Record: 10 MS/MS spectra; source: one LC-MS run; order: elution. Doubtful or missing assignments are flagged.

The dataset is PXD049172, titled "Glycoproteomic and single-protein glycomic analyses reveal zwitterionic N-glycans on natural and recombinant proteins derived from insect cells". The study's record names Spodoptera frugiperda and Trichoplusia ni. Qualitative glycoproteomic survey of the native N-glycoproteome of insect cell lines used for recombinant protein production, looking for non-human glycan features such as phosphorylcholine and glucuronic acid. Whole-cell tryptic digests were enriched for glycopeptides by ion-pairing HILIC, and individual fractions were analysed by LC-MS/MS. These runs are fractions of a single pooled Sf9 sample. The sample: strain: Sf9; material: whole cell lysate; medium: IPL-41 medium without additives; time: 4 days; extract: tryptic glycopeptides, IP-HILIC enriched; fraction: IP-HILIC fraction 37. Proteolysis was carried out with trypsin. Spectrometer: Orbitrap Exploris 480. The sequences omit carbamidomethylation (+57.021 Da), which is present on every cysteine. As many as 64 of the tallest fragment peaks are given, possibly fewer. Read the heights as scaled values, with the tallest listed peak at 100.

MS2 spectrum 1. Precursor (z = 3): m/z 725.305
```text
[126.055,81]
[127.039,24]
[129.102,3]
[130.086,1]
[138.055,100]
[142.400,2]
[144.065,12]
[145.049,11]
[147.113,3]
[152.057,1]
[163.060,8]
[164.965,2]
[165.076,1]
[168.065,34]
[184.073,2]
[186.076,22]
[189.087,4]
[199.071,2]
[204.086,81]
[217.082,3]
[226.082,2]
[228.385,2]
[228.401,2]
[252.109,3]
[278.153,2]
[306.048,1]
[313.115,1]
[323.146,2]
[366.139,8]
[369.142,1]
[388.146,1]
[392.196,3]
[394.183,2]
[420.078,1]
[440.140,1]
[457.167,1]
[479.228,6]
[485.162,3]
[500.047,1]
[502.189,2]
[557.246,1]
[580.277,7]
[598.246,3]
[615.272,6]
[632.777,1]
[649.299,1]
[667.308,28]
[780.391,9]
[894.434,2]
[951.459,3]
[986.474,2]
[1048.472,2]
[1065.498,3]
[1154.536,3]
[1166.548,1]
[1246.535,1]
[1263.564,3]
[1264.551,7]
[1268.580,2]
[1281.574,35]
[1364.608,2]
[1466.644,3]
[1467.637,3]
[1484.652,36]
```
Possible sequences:
  DTNGN(HexNAc2Hex3)ISTSNMK, fairly confident
Marked peaks: ox HexNAc fragment at 138.055, ox HexNAc at 204.086, Y1 at 1484.652, Y0 at 1281.574, ox HexNAc-2H2O at 168.065, y6 at 667.308, ox HexNAc-H2O at 186.076, ox HexNAc fragment at 144.065, y7 at 780.391, ox HexHexNAc at 366.139, y5 at 580.277, b6 at 615.272, y4 at 479.228, a2 at 189.087, y1-H2O at 129.102, b5-NH3 at 485.162, b6-NH3 at 598.246, y1 at 147.113, y9 at 951.459, y10 at 1065.498, y3 at 392.196, b2 at 217.082, y2 at 278.153, b5 at 502.189, b2-H2O at 199.071, y8 at 894.434, y10-NH3 at 1048.472, y6-H2O at 649.299, b3-H2O at 313.115, b4 at 388.146, y11 at 1166.548, y1-NH3 at 130.086

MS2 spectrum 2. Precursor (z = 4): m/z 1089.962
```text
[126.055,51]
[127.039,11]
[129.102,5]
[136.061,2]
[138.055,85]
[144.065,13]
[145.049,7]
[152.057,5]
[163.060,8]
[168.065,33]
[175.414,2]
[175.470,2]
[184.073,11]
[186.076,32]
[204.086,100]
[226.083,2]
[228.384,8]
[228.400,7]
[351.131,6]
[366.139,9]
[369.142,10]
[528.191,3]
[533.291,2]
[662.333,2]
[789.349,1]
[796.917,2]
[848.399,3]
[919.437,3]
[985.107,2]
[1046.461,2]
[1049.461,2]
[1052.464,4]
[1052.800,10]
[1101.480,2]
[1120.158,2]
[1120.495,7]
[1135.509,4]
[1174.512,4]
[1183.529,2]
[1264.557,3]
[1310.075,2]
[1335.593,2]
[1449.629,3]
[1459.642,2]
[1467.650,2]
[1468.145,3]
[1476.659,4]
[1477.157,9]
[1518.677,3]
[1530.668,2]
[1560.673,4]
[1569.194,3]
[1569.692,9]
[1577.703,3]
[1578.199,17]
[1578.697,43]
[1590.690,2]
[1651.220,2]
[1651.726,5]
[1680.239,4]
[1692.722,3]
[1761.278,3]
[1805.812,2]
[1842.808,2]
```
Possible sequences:
  ESEN(HexNAc3Hex4Fuc1)KTEETVIDQNAESEAGEEKEEK via the M+1 peak, fairly confident
Marked peaks: ox HexNAc at 204.086, ox HexNAc fragment at 138.055, Y1^2+i at 1578.697, ox HexNAc-2H2O at 168.065, ox HexNAc-H2O at 186.076, Y1^2 at 1578.199, ox HexNAc fragment at 144.065, Y1^3+i at 1052.800, ox HexHexNAc at 366.139, Y0^2+i at 1477.157, Y2^3+i at 1120.495, Y1+Fuc^2+i at 1651.726, y1-H2O at 129.102, y10 at 1135.509, y14-NH3 at 1560.673, Y1^3 at 1052.464, y21-NH3^2 at 1174.512, Y0^2 at 1476.659, y15 at 1692.722, y8 at 919.437, y7 at 848.399, y14 at 1577.703, ox Hex2HexNAc at 528.191, y11 at 1264.557, y13 at 1449.629, y16 at 1805.812, y12 at 1335.593, y4 at 533.291, Y1+Fuc^2 at 1651.220, Y2^3 at 1120.158, y5 at 662.333, y14^2 at 789.349

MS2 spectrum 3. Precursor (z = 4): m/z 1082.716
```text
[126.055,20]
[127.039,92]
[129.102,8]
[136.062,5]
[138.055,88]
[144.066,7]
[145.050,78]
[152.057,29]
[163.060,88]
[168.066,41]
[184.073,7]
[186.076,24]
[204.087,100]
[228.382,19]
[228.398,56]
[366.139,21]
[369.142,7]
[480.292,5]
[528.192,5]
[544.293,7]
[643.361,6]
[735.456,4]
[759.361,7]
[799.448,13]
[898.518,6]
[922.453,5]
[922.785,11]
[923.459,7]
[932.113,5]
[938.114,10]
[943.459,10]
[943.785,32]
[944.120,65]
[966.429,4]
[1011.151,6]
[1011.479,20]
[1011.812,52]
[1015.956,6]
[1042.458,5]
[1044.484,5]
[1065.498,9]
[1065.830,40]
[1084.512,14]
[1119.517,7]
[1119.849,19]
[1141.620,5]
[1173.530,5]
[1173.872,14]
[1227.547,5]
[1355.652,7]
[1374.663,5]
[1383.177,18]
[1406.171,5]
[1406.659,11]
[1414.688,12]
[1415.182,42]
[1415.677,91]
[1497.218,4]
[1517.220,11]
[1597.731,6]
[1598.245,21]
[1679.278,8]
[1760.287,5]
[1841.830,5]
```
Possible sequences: unassigned

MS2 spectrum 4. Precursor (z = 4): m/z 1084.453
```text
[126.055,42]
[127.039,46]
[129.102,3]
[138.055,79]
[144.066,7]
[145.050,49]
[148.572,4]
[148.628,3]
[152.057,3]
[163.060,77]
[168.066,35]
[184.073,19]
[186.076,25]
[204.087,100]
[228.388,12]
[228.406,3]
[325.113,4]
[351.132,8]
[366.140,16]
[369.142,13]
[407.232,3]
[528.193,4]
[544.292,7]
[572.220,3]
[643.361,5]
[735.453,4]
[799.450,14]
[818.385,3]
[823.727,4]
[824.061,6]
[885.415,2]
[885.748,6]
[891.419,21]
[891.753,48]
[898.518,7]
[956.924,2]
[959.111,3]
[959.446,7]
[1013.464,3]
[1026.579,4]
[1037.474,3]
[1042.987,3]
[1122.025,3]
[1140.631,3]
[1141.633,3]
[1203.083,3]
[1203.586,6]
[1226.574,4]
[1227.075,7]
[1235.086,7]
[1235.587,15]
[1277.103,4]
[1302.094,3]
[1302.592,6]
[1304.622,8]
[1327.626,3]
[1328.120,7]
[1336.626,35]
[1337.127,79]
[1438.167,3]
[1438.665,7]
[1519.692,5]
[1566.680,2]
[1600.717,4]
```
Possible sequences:
  LN(HexNAc2Hex9)GTHQTGCSSADNGAVGVVHM(ox)IK via the M+1 peak, fairly confident
Marked peaks: ox HexNAc at 204.087, Y1^2+i at 1337.127, ox HexNAc fragment at 138.055, Y1^3+i at 891.753, ox HexNAc-2H2O at 168.066, Y1^2 at 1336.626, ox HexNAc-H2O at 186.076, Y1^3 at 891.419, ox HexHexNAc at 366.140, Y0^2+i at 1235.587, y7 at 799.450, y8 at 898.518, y4 at 544.292, Y2^3+i at 959.446, Y2^2+i at 1438.665, Y0^2 at 1235.086, ox HexNAc fragment at 144.066, Y0^3+i at 824.061, y5 at 643.361, y7-CH4SO at 735.453, ox Hex2HexNAc at 528.193, Y0^3 at 823.727, y10 at 1026.579, Y2^3 at 959.111, y11+i at 1141.633, y3 at 407.232, y1-H2O at 129.102, y11 at 1140.631, Y2^2 at 1438.167

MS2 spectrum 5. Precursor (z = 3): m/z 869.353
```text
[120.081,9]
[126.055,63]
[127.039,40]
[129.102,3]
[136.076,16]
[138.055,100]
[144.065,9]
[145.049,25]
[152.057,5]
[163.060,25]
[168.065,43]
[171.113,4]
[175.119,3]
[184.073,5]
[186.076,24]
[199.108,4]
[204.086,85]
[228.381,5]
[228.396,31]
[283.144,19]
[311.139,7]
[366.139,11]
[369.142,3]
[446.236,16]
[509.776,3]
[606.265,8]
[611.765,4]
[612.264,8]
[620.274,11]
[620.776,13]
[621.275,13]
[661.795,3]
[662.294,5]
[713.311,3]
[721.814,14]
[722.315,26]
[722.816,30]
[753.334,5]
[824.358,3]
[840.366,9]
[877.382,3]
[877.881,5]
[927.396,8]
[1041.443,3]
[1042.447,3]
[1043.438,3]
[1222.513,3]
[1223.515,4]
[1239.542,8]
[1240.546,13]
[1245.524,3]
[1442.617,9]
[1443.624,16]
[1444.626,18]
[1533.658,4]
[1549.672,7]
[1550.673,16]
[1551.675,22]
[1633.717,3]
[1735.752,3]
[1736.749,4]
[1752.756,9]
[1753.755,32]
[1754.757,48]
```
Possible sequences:
  YFPTN(HexNAc2Hex4)SSFCPSSR via the M+2 peak, fairly confident
Marked peaks: ox HexNAc fragment at 138.055, ox HexNAc at 204.086, Y1+2i at 1754.757, ox HexNAc-2H2O at 168.065, Y1+i at 1753.755, ox HexNAc-H2O at 186.076, Y0+2i at 1551.675, a2 at 283.144, Y0+i at 1550.673, Y immonium at 136.076, y4 at 446.236, y11+i at 1240.546, y11^2+2i at 621.275, y11^2+i at 620.776, ox HexHexNAc at 366.139, y11^2 at 620.274, ox HexNAc fragment at 144.065, F immonium at 120.081, y7 at 840.366, Y1 at 1752.756, y11-NH3^2+i at 612.264, y5 at 606.265, y11 at 1239.542, y8 at 927.396, b2 at 311.139, Y0 at 1549.672, y6 at 753.334, y11-NH3+i at 1223.515, int(PT) at 199.108, int(PT-CO) at 171.113, y11-NH3^2 at 611.765, y11-NH3 at 1222.513, y9+i at 1042.447, y1 at 175.119, y9 at 1041.443

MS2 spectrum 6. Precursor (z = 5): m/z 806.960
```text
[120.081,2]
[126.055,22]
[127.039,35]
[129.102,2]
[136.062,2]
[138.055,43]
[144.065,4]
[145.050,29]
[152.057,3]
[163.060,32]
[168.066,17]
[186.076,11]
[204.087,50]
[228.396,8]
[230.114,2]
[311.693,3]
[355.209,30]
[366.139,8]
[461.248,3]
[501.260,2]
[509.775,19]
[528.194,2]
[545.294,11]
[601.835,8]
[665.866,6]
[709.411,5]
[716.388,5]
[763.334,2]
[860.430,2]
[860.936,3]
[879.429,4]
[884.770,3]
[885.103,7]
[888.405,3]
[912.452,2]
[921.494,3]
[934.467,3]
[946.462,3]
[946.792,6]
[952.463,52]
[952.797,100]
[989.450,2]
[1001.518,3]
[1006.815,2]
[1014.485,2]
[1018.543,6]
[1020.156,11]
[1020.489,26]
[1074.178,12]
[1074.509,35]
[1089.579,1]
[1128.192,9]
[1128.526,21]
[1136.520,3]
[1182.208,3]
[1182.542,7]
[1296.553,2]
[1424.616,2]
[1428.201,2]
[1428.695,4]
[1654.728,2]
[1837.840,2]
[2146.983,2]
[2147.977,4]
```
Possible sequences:
  RGEEN(HexNAc2Hex6)VTFCQTQLAPPDSPPRPR, fairly confident
Marked peaks: Y1^3+i at 952.797, Y1^3 at 952.463, ox HexNAc at 204.087, ox HexNAc fragment at 138.055, Y3^3+i at 1074.509, y6^2 at 355.209, Y2^3+i at 1020.489, Y4^3+i at 1128.526, y9^2 at 509.775, ox HexNAc-2H2O at 168.066, Y3^3 at 1074.178, ox HexNAc-H2O at 186.076, y10^2 at 545.294, Y2^3 at 1020.156, Y4^3 at 1128.192, y11^2 at 601.835, ox HexHexNAc at 366.139, Y5^3+i at 1182.542, Y0^3+i at 885.103, y9 at 1018.543, y12^2 at 665.866, y13^2 at 716.388, y6 at 709.411, ox HexNAc fragment at 144.065, Y1^2+i at 1428.695, Y0^3 at 884.770, y8^2 at 461.248, y9-NH3 at 1001.518, Y5^3 at 1182.208, y5^2 at 311.693, y15^2+i at 860.936, y8 at 921.494, F immonium at 120.081, y15^2 at 860.430, y9-NH3^2 at 501.260, int(QT) at 230.114, Y1^2 at 1428.201, ox Hex2HexNAc at 528.194, y10 at 1089.579

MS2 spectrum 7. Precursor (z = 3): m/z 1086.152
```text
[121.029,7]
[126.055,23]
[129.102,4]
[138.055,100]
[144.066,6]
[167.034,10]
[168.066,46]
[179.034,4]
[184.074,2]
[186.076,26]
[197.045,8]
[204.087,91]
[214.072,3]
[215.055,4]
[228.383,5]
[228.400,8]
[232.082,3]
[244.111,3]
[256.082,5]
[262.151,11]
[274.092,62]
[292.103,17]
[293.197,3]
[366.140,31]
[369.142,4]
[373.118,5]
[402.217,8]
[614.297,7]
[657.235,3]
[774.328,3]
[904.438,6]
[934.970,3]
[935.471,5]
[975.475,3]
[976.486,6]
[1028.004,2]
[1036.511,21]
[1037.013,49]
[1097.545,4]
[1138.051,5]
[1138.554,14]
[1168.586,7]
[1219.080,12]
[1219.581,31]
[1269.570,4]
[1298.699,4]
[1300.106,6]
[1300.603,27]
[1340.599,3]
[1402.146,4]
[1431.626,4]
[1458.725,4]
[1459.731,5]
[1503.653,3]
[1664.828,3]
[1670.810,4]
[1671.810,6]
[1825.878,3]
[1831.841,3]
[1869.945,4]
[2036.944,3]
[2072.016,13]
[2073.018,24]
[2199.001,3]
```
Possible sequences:
  KLCPDCPLLAPLN(HexNAc3Hex3NeuAc1)DSR via the M+1 peak, fairly confident
Marked peaks: ox HexNAc fragment at 138.055, ox HexNAc at 204.087, ox NeuAc-H2O at 274.092, Y1^2+i at 1037.013, ox HexNAc-2H2O at 168.066, Y3^2+i at 1219.581, ox HexHexNAc at 366.140, Y4^2+i at 1300.603, ox HexNAc-H2O at 186.076, Y1+i at 2073.018, Y1^2 at 1036.511, ox NeuAc at 292.103, Y2^2+i at 1138.554, Y1 at 2072.016, Y3^2 at 1219.080, y2 at 262.151, b3 at 402.217, b5 at 614.297, b10 at 1168.586, Y4^2 at 1300.106, ox HexNAc fragment at 144.066, Y0^2+i at 935.471, int(CPD) at 373.118, Y2^2 at 1138.051, b9 at 1097.545, ox HexHexNAcNeuAc at 657.235, b6 at 774.328, Y0^2 at 934.970

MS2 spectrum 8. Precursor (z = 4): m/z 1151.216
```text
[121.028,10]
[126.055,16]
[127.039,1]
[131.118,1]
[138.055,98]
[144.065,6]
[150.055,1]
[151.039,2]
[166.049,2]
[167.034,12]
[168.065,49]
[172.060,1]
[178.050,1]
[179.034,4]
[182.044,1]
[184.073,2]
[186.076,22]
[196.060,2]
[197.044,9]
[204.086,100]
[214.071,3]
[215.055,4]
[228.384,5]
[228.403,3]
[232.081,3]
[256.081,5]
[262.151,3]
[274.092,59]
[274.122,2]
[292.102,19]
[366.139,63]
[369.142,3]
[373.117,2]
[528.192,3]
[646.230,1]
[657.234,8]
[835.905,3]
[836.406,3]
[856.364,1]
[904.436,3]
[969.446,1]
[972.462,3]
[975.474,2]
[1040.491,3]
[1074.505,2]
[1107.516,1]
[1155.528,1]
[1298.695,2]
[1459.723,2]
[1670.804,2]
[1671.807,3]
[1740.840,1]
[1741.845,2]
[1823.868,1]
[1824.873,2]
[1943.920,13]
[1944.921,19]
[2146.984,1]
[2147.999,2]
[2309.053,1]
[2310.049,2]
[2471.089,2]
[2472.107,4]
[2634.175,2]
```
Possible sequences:
  LCPDCPLLAPLN(HexNAc5Hex6NeuAc3)DSR, fairly confident
Marked peaks: ox HexNAc at 204.086, ox HexNAc fragment at 138.055, ox HexHexNAc at 366.139, ox NeuAc-H2O at 274.092, ox HexNAc-2H2O at 168.065, ox HexNAc-H2O at 186.076, Y1+i at 1944.921, ox NeuAc at 292.102, Y1 at 1943.920, ox HexHexNAcNeuAc at 657.234, ox HexNAc fragment at 144.065, Y4+i at 2472.107, ox Hex2HexNAc at 528.192, b9 at 1040.491, Y1^2 at 972.462, y2 at 262.151, Y2+i at 2147.999, int(CPD) at 373.117, b2 at 274.122, Y0+i at 1741.845, Y3+i at 2310.049, Y4 at 2471.089, Y0 at 1740.840, b8 at 969.446, Y2 at 2146.984, Y3 at 2309.053, b5 at 646.230, b7 at 856.364

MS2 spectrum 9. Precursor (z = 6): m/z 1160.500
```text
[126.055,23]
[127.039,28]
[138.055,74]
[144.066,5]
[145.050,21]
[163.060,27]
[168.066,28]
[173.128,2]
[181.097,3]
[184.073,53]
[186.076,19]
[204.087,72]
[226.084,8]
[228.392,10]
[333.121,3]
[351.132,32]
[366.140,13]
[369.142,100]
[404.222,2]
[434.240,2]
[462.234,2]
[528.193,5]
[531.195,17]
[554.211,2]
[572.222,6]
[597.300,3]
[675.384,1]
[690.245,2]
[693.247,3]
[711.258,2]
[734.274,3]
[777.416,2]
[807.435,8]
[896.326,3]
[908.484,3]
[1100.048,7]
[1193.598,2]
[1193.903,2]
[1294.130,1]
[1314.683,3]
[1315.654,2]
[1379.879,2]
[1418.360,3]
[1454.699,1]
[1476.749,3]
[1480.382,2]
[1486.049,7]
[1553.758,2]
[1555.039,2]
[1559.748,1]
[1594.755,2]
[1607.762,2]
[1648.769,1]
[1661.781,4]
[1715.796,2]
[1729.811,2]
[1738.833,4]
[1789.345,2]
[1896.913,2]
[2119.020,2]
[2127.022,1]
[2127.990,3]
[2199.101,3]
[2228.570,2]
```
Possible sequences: none found

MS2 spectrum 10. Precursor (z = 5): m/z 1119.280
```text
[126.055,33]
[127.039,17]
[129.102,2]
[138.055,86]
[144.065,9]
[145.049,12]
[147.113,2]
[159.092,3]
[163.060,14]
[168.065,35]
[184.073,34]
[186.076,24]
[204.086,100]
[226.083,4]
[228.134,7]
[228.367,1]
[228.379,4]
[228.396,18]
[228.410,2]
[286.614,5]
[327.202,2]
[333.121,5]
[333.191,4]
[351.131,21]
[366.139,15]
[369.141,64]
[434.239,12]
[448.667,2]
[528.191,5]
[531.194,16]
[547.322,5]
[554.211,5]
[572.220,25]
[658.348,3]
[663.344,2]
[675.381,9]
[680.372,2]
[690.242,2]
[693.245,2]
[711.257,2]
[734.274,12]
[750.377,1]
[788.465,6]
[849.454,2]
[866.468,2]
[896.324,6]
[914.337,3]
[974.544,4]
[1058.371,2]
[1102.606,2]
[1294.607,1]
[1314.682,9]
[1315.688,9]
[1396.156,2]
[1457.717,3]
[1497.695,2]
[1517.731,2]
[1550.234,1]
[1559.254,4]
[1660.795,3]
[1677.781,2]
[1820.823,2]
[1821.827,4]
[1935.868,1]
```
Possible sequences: no reliable match